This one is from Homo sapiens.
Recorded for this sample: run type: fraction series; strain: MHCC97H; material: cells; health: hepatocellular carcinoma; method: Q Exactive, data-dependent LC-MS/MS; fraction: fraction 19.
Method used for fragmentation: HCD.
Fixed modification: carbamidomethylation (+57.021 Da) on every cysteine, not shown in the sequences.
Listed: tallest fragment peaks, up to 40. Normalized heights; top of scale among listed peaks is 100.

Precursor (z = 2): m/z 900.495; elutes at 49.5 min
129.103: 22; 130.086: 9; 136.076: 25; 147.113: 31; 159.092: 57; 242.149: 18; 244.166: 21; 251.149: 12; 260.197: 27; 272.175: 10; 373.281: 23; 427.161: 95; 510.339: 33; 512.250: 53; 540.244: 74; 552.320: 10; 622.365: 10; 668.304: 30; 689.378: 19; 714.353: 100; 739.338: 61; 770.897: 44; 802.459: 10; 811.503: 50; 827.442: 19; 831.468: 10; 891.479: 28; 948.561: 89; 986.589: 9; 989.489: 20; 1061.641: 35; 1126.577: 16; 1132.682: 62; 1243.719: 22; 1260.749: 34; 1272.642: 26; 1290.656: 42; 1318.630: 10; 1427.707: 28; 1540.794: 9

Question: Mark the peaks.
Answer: {"y1": 147.113, "y2": 260.197, "y3": 373.281, "y4": 510.339, "y7": 811.503, "y8": 948.561, "y9": 1061.641, "y10": 1132.682, "y11": 1260.749, "b3": 427.161, "b4": 540.244, "b5": 668.304, "b6": 739.338, "b8": 989.489, "b11": 1290.656, "b12": 1427.707, "b12^2": 714.353, "b13": 1540.794, "b13^2": 770.897, "b14^2": 827.442, "y1-H2O": 129.103, "y1-NH3": 130.086, "y11-NH3": 1243.719, "y11-NH3^2": 622.365, "b11-H2O": 1272.642, "a4": 512.250, "internal IQ": 242.149, "internal IH": 251.149, "imm. W": 159.092}

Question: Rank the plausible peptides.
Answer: [-17.0265]-QEWIQAIHSTIHLLK
Confidence: confident, 99%
Next best: none